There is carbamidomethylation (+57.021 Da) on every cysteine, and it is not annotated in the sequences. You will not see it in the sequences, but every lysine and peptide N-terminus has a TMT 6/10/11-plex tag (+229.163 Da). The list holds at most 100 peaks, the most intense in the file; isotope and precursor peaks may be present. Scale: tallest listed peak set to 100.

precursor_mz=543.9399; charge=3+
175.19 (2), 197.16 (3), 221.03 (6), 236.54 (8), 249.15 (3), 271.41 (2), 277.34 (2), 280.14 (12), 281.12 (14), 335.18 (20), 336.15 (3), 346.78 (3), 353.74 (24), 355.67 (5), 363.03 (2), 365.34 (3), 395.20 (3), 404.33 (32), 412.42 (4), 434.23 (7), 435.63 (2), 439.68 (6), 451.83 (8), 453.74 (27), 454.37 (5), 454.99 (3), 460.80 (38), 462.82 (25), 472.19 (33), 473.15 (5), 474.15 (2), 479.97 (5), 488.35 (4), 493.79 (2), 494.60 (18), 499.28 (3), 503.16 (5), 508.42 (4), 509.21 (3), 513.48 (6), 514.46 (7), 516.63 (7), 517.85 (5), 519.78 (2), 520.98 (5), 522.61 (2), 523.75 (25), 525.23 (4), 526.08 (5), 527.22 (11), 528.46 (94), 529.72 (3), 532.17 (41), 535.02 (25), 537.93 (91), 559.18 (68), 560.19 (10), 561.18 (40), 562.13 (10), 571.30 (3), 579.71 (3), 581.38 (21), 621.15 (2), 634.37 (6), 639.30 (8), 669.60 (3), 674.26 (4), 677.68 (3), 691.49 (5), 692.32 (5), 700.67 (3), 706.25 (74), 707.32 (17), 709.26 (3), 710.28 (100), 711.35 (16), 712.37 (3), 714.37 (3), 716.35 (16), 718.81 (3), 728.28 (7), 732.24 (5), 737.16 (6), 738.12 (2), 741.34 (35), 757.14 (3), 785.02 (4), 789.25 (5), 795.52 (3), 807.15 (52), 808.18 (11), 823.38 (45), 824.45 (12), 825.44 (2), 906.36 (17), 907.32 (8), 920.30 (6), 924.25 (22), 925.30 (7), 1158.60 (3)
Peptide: GFFELTFSHCR (almost certain)
Molecular formula: C72[13C]4H109N18[15N]O19S
Monoisotopic mass: 1628.7972 Da
Error: +0.4 ppm
Cleavages seen: 9 of 10
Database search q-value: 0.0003
Organism: Mus musculus
Neutral mass: 1628.798 Da
Order not fixed by the main ion series: G1-F2
Identified fragments: 236.54 -> y3^2, 280.14 -> y4^2, 335.18 -> y2, 353.74 -> y5^2, 404.33 -> y6^2, 434.23 -> b2, 453.74 -> b6-H2O^2, 460.80 -> y7^2, 462.82 -> b6^2, 472.19 -> y3, 473.15 -> y3 iso1, 525.23 -> y8^2, 527.22 -> b7-H2O^2, 537.93 -> precursor-H2O^3, 559.18 -> y4, 560.19 -> y4 iso1, 579.71 -> b8^2, 581.38 -> b3, 706.25 -> y5, 707.32 -> y5 iso1, 710.28 -> b4, 711.35 -> b4 iso1, 728.28 -> b10^2, 823.38 -> b5, 824.45 -> b5 iso1, 906.36 -> b6-H2O, 907.32 -> b6-H2O iso1, 920.30 -> y7, 1158.60 -> b8

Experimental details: Taxonomy: Mus musculus. Experimental condition: material: liver; strain: Collaborative Cross inbred strains (mixed); mixed: 10 Collaborative Cross mice of both sexes plus pooled reference channel. The proteins were cleaved with trypsin. Mass spectrometer Orbitrap Fusion Lumos, fragmentation CID. Expect fragment mass errors of up to 0.5 m/z.